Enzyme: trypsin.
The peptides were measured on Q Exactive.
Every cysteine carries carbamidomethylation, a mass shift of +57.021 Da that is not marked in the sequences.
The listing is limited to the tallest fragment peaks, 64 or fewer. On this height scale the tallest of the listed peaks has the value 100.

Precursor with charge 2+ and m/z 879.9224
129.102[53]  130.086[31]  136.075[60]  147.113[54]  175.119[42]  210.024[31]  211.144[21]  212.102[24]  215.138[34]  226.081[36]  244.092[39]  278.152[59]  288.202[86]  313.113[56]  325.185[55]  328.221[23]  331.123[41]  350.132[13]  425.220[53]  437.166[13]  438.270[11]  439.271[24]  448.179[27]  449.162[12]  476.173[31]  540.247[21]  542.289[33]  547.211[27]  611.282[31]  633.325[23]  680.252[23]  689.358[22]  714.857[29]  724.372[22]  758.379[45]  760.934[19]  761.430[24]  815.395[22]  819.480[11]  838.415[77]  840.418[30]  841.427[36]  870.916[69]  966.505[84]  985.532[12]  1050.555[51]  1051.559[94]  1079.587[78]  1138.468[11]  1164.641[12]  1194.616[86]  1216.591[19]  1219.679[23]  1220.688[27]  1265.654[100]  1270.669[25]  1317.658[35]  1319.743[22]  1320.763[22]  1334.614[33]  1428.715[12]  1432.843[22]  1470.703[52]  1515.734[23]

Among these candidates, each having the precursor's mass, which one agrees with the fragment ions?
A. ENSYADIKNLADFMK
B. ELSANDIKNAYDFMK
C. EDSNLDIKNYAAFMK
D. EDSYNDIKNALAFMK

A = ENSYADIKNLADFMK. The matched b and y ions number 21 for A, 6 for B, 5 for C and 5 for D.

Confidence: high
Assignments: y1-H2O (129.102); y1-NH3 (130.086); Imm-Y (136.075); y1 (147.113); b2-H2O (226.081); b2 (244.092); y2 (278.152); b3-H2O (313.113); b3 (331.123); YAD internal (350.132); y3 (425.220); SYAD internal (437.166); b4-H2O (476.173); y4 (540.247); b5-H2O (547.211); y5 (611.282); y11++ (633.325); b6 (680.252); y12++ (714.857); y6 (724.372); y13++ (758.379); y14++ (815.395); y7 (838.415); parent-H2O++ (870.916); y8 (966.505); y9 (1079.587); y10 (1194.616); y11 (1265.654); b12 (1334.614); y12 (1428.715); y13 (1515.734)